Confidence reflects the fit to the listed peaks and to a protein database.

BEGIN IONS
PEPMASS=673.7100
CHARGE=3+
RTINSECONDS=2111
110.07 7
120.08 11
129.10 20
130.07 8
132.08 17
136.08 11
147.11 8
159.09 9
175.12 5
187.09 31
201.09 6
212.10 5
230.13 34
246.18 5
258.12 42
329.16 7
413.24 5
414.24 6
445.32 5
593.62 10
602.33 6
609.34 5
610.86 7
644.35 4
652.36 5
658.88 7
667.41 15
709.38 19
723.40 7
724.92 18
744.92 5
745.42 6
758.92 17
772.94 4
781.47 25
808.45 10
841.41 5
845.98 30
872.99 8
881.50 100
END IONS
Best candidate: AWAEIDLGAIRHNLNVVK (confidence 90%)
PTMs: none
Elemental formula: C91H147N27O25
Theoretical neutral mass: 2018.1061 Da
Explained intensity: 62%
Cleavages seen: 8 of 17
Protein match: Alanine racemase (Amuc_2011, B2UP50)
Residues: 9-26
Protein's organism: Akkermansia muciniphila
Peak annotations: 110.07 H immonium, 129.10 y1-H2O, 147.11 y1, 159.09 W immonium, 201.09 int(AE), 230.13 a2, 246.18 y2, 258.12 b2, 329.16 b3, 610.86 y11++, 667.41 y12++, 724.92 y13++, 781.47 y14++, 845.98 y15++, 872.99 y16-NH3++, 881.50 y16++

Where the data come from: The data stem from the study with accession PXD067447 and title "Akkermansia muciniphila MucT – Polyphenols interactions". Organism(s): Akkermansia muciniphila ATCC BAA-835. Conditions of this sample: strain: MucT (ATCC BAA-835); material: cells; medium: basal medium; treatment: vehicle control; time: 12 h. Proteins were cut into peptides with trypsin. MS instrument: Orbitrap Exploris 480 | fragmentation: HCD.